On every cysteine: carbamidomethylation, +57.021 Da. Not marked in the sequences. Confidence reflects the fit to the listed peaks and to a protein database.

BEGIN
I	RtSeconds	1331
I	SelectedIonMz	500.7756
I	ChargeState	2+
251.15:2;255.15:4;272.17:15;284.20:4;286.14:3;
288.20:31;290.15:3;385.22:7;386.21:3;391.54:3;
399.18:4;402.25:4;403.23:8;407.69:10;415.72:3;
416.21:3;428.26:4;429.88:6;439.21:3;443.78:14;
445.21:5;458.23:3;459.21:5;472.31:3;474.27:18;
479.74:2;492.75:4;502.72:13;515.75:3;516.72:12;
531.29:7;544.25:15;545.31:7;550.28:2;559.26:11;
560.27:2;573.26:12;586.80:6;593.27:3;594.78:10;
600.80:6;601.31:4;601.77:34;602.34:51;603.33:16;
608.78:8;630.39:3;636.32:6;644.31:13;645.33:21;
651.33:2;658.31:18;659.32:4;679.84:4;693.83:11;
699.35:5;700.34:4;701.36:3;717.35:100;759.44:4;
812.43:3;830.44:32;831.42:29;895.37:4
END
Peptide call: GLIDGAALDR (prob. 99%)
Matched intensity: 37%
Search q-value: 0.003
Protein match: Non-ribosomal peptide synthetase (MXAN_4296, Q1D4F2)
Protein's organism: Myxococcus xanthus
Observed mass: 999.537 Da
Fragment ions:
ion	m/z
y_2	290.15
y_3	403.23
y_4	474.27
y_5	545.31
y_6	602.34
y_7	717.35
y_8	830.44
y_8 2+	415.72
b_3	284.20
y_3-H2O	385.22
y_3-NH3	386.21
y_7-H2O	699.35
y_8-H2O	812.43
int IDG	286.14

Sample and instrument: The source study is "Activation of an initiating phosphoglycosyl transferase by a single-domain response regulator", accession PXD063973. Sample origin: Myxococcus xanthus DK 1622. Sample conditions: strain: DK1622 background; material: cells. Cleavage enzyme: trypsin. The measurements used Orbitrap Exploris 480 as the mass spectrometer and HCD for fragmentation.